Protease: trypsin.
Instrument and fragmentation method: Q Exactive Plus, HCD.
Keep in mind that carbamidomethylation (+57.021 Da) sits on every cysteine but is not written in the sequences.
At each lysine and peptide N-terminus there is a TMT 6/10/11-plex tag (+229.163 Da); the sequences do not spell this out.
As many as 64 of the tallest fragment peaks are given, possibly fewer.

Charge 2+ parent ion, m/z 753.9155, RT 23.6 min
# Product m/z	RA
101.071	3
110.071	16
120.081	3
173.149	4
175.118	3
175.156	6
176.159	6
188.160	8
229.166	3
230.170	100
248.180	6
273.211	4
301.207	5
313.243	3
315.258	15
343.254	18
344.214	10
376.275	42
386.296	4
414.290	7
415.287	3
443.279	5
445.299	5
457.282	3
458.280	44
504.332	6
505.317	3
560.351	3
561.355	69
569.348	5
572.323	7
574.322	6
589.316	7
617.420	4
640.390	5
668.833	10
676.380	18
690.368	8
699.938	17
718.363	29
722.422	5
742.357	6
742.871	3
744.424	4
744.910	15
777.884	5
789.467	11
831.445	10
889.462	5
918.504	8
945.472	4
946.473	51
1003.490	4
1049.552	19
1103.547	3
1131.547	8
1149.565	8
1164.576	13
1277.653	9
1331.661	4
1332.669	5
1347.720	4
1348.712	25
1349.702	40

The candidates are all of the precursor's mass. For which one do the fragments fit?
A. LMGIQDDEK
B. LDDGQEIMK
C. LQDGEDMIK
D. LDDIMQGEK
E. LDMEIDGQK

The peptide is LDMEIDGQK (E). b and y ions matched to peaks: 5 for A, 6 for B, 4 for C, 7 for D and 16 for E.

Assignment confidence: confident
Interpreted peaks: [(101.071, "imm Q"), (230.170, "cleaved tag"), (315.258, "a1"), (343.254, "b1"), (376.275, "y1"), (458.280, "b2"), (504.332, "y2"), (561.355, "y3"), (589.316, "b3"), (676.380, "y4"), (690.368, "a4"), (718.363, "b4"), (744.910, "precursor-H2O++"), (789.467, "y5"), (831.445, "b5"), (918.504, "y6"), (946.473, "b6"), (1003.490, "b7"), (1049.552, "y7"), (1131.547, "b8"), (1164.576, "y8")]